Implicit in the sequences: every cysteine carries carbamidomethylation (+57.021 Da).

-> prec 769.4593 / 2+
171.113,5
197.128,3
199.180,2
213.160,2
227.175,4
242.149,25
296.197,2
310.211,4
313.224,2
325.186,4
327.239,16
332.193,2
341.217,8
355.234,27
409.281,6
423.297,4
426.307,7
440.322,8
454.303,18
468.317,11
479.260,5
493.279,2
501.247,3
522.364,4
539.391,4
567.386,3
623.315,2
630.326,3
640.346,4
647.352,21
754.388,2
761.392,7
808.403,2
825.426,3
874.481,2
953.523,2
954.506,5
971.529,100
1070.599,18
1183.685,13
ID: LGAILVPLNPAFNAK - 0.99
Chemical formula: C73H120N18O18 | Calculated mass: 1536.9028 Da | Precursor mass error: +0.8 ppm | Matched intensity: 84% | Cleavages seen: 10 of 14 | Observed mass: 1536.904 Da
Peak labels: {"971.529": "y9", "355.234": "b4", "242.149": "b3", "647.352": "y6", "1070.599": "y10", "327.239": "a4", "1183.685": "y11", "468.317": "b5", "440.322": "a5", "761.392": "y7", "171.113": "b2", "954.506": "y9-NH3", "479.260": "y4", "423.297": "int ILVP", "325.186": "int PLN", "227.175": "int IL", "640.346": "int PLNPAF", "310.211": "int LVP", "539.391": "a6", "630.326": "y6-NH3", "567.386": "b6", "197.128": "int VP", "501.247": "int PAFNA", "874.481": "y8", "493.279": "int PLNPA", "332.193": "y3", "213.160": "int LV", "199.180": "int IL-CO"}

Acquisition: Taxon: Sordaria macrospora. Conditions of this sample: strain: R19027 (wild type); genotype: wild type; genome: PRJNA391581; material: mycelium; time: 7 days; medium: BMM liquid medium; method: trypsin digestion, pH 8. The digest was prepared with trypsin.